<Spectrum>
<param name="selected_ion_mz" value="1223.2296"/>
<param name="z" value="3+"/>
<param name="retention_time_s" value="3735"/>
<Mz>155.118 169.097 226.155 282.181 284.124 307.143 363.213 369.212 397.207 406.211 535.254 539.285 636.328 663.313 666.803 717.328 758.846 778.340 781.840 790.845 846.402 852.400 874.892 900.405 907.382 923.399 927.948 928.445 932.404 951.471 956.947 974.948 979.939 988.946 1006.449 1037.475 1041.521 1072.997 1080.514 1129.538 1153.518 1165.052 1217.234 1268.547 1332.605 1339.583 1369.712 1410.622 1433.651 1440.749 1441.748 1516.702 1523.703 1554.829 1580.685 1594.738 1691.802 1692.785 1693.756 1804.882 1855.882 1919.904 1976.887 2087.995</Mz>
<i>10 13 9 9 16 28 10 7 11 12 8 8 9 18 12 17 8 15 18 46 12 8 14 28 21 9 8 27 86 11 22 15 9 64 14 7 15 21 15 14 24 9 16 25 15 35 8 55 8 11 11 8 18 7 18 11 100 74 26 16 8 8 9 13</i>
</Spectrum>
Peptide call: [+26.0157]-KAHC[+57.0215]LSEVEHDTM[+15.9949]PADLPAIAADFVEDQEVC[+57.0215]K (0.90)
PTMs: an acetaldehyde adduct on the N-terminus, carbamidomethylation on C4, oxidation on M13 and carbamidomethylation on C31 | Calculated monoisotopic mass: 3666.6640 Da | Precursor error: +0.8 ppm | Intensity explained: 77% | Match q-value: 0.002 | Species: Mus musculus | Residues whose order the peaks leave open: C4-L5, S6-E7, H10-D11, P14-A15, C31-K32
Marked peaks: 155.118 = b(1); 169.097 = PA internal; 226.155 = b(2); 282.181 = LPA internal; 284.124 = PAD internal; 307.143 = y(2); 363.213 = b(3); 397.207 = PADL internal; 406.211 = y(3); 535.254 = y(4); 539.285 = PAIAAD internal; 636.328 = b(5); 663.313 = y(5); 666.803 = b(11)(2+); 717.328 = b(12)(2+); 778.340 = y(6); 781.840 = b(13)-H2O(2+); 790.845 = b(13)(2+); 846.402 = y(15)(2+); 852.400 = b(7); 874.892 = b(15)(2+); 907.382 = y(7); 923.399 = b(16)-H2O(2+); 932.404 = b(16)(2+); 951.471 = b(8); 979.939 = b(17)-H2O(2+); 988.946 = b(17)(2+); 1006.449 = y(8); 1037.475 = b(18)(2+); 1072.997 = b(19)(2+); 1080.514 = b(9); 1129.538 = b(20)(2+); 1153.518 = y(9); 1165.052 = b(21)(2+); 1217.234 = p-H2O(3+); 1268.547 = y(10); 1332.605 = b(11); 1339.583 = y(11); 1410.622 = y(12); 1433.651 = b(12); 1523.703 = y(13); 1580.685 = b(13); 1594.738 = y(14); 1691.802 = y(15); 1804.882 = y(16); 1919.904 = y(17); 1976.887 = b(17); 2087.995 = y(19)

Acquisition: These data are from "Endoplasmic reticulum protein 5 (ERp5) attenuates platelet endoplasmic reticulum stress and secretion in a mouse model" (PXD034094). The analysed material came from Mus musculus. Experimental condition: genotype: wild type; material: platelet releasate; treatment: thrombin 0.5 U/ml; time: 5 min; sex: male. Cleavage enzyme: trypsin. Tandem mass spectra were obtained on Q Exactive HF by means of HCD fragmentation.